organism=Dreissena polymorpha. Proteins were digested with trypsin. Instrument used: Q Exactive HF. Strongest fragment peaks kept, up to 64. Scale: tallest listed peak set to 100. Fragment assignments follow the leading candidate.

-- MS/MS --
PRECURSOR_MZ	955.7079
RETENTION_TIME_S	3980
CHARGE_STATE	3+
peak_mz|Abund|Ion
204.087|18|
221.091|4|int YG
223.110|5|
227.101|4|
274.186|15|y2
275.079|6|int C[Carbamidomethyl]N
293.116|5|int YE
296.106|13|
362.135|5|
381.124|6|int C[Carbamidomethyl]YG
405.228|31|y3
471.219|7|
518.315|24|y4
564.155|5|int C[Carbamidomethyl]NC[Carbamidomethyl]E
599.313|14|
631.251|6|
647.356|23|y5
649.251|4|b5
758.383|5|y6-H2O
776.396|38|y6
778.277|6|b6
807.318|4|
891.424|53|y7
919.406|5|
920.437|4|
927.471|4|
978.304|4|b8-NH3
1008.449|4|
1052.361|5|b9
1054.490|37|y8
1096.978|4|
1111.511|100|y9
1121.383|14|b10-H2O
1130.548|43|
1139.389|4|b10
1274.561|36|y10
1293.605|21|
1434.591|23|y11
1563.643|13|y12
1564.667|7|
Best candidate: LTC[Carbamidomethyl]NC[Carbamidomethyl]EC[Carbamidomethyl]GGSYEC[Carbamidomethyl]YGYDEEIMVR
Posterior probability: 90%
Close rivals: none in contention
PTMs: carbamidomethylation on C3, carbamidomethylation on C5, carbamidomethylation on C7 and carbamidomethylation on C13
Calculated monoisotopic mass: 2864.0856 Da
Mass error: +5.7 ppm
Cleavages seen: 15 of 22
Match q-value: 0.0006
Residues whose order the peaks leave open: L1-C5, C7-G9, V22-R23